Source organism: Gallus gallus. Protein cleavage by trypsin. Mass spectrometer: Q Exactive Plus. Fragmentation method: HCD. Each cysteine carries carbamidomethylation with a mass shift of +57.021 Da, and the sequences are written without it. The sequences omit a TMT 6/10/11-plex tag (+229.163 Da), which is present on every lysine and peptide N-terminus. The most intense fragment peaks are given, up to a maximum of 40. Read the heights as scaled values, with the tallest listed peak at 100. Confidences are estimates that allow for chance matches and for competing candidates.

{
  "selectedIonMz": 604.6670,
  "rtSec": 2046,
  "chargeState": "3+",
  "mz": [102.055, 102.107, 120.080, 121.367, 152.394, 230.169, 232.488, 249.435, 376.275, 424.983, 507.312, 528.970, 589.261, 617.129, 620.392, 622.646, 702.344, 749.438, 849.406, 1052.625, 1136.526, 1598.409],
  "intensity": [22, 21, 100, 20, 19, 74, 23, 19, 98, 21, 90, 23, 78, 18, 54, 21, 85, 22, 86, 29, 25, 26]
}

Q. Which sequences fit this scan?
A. EDDIFLTELMK (confidence 0.99)

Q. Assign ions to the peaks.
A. 120.080 [immonium F] | 376.275 [y1] | 507.312 [y2] | 849.406 [b5] | 702.344 [b4] | 589.261 [b3] | 230.169 [tag ion] | 620.392 [y3] | 749.438 [y4] | 102.055 [immonium E]

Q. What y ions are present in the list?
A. y1, y2, y3 and y4.

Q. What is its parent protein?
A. Ankyrin repeat and FYVE domain containing 1 (ANKFY1, A0A8V1AMB3), residues 130 to 140.